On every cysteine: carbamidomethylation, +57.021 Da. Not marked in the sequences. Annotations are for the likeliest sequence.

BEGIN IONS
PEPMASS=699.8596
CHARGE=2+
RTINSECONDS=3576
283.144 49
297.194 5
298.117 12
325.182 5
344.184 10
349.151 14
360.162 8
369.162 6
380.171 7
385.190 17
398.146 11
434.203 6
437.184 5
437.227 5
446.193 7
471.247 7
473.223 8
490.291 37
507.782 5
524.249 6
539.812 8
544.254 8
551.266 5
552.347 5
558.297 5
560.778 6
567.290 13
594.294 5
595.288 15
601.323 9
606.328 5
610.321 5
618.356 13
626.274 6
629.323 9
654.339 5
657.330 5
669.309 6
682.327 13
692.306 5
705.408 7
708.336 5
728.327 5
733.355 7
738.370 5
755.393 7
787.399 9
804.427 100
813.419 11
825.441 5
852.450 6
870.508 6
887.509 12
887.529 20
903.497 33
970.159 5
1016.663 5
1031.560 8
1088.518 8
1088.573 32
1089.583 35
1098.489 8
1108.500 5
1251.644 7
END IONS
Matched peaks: y4 = 490.29 | y5 +Q = 618.36 | y6 +W = 804.43 | y7 +V = 903.50 | y8 +Q = 1031.56 | y9 +G = 1088.57 | y10 +Y = 1251.64 | b5 = 595.29 | y5-NH3 = 601.32 | y6-NH3 = 787.40 | a2 = 283.14 | internal TLE = 344.18 | internal YGQ = 349.15 | y9+i = 1089.58
Putative peptide: FYGQVWQTLEK
P(correct): 0.99
Molecular formula: C67H95N15O18; Theoretical neutral mass: 1397.6980 Da; Error: +4.8 ppm; Bonds covered: 7 of 10; Measured neutral mass: 1397.705 Da; Order not shown by the fragments: T8-K11

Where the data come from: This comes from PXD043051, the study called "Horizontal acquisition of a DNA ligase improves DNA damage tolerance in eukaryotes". Species of origin: Adineta vaga. Sample details: material: whole animal soluble protein extract. The peptides come from proteins digested with trypsin. The instrument in this experiment was timsTOF Pro.